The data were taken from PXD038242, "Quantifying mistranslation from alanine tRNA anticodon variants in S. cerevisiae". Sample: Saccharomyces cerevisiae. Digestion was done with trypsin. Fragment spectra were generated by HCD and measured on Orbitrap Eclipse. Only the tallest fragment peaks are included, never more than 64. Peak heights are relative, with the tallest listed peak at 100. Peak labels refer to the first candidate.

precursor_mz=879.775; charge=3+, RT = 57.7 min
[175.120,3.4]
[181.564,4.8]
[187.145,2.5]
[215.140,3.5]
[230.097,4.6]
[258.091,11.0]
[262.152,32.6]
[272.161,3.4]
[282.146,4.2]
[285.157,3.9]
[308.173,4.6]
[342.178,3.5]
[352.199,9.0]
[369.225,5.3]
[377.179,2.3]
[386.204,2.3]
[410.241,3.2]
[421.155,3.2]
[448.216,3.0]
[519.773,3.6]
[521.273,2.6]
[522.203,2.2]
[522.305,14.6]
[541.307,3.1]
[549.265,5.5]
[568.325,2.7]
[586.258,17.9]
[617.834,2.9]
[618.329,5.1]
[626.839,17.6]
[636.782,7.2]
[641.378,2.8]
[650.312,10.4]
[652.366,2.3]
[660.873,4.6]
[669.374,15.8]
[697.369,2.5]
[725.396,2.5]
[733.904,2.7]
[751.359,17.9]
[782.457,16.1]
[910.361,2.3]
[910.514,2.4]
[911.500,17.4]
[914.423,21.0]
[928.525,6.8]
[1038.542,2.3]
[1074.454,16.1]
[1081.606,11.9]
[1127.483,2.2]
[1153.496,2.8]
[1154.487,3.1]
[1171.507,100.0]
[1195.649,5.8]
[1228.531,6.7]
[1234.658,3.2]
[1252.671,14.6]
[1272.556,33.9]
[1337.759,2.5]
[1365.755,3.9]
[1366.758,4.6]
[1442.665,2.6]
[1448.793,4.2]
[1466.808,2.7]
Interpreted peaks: [(175.120, "y(1)"), (262.152, "y(2)"), (377.179, "y(3)"), (448.216, "y(4)"), (549.265, "y(5)"), (650.312, "y(6)"), (751.359, "y(7)"), (914.423, "y(8)"), (1074.454, "y(9)"), (1171.507, "y(10)"), (586.258, "y(10)++"), (1272.556, "y(11)"), (636.782, "y(11)++"), (1442.665, "y(13)"), (215.140, "b(2)"), (352.199, "b(3)"), (522.305, "b(4)"), (669.374, "b(5)"), (782.457, "b(6)"), (911.500, "b(7)"), (1081.606, "b(8)"), (541.307, "b(8)++"), (1195.649, "b(9)"), (1252.671, "b(10)"), (626.839, "b(10)++"), (1365.755, "b(11)"), (1466.808, "b(12)"), (733.904, "b(12)++"), (1153.496, "y(10)-H2O"), (1154.487, "y(10)-NH3"), (1234.658, "b(10)-H2O"), (617.834, "b(10)-H2O++"), (618.329, "b(10)-NH3++"), (1448.793, "b(12)-H2O"), (725.396, "b(12)-NH3++"), (187.145, "a(2)"), (641.378, "a(5)"), (1337.759, "a(11)"), (230.097, "int PC(cam)-CO"), (258.091, "int PC(cam)"), (272.161, "int GIT"), (285.157, "int K(ac)N"), (308.173, "int HK(ac)"), (342.178, "int K(ac)NG"), (386.204, "int NGIT"), (421.155, "int PC(cam)Y"), (522.203, "int TPC(cam)Y"), (568.325, "int LHK(ac)F"), (1366.758, "b(11) M+1")]
Assignment: TLHK(ac)FLEK(ac)NGITPC(cam)YTTTADSR (tentative); or TLHK(ac)FIEK(ac)NGITPC(cam)YTTTADSR (speculative)
I/L variants: identical fragment masses.
Neutral mass: 2636.303 Da